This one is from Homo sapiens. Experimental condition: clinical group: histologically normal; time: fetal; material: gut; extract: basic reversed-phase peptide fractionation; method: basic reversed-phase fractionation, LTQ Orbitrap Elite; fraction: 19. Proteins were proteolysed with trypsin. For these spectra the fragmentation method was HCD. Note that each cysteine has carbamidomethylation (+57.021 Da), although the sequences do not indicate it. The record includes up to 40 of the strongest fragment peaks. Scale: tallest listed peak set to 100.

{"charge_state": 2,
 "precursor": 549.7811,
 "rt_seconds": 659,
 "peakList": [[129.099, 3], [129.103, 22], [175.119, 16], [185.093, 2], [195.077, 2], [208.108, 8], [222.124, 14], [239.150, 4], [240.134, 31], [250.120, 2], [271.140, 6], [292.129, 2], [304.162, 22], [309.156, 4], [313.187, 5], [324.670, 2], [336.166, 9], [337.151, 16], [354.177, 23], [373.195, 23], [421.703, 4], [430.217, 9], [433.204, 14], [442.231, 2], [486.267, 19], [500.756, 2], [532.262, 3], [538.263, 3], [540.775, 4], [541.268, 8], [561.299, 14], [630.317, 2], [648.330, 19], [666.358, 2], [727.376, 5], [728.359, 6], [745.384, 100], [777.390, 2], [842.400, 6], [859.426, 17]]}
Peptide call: [-17.0265]-QKNPSKEER (prob. 0.99)
PTMs: cyclisation to pyroglutamate on the N-terminus; Chemical formula: C45H75N15O17; Calculated monoisotopic mass: 1097.5465 Da; Cleavages seen: 7 of 8; Neutral mass: 1097.548 Da; Residues whose order the peaks leave open: Q1-K2
Fragment ions:
- y1, 175.119
- y2, 304.162
- y3, 433.204
- y4, 561.299
- y5, 648.330
- y5++, 324.670
- y6, 745.384
- y6++, 373.195
- y7, 859.426
- y7++, 430.217
- b2, 240.134
- b3, 354.177
- b5, 538.263
- b6, 666.358
- y5-H2O, 630.317
- y6-H2O, 727.376
- y6-NH3, 728.359
- y7-NH3, 842.400
- y7-NH3++, 421.703
- b2-H2O, 222.124
- b3-H2O, 336.166
- b3-NH3, 337.151
- b7-H2O, 777.390
- parent-H2O++, 540.775
- parent-NH3++, 541.268
- internal PS, 185.093
- internal PSK, 313.187
- internal PSKE, 442.231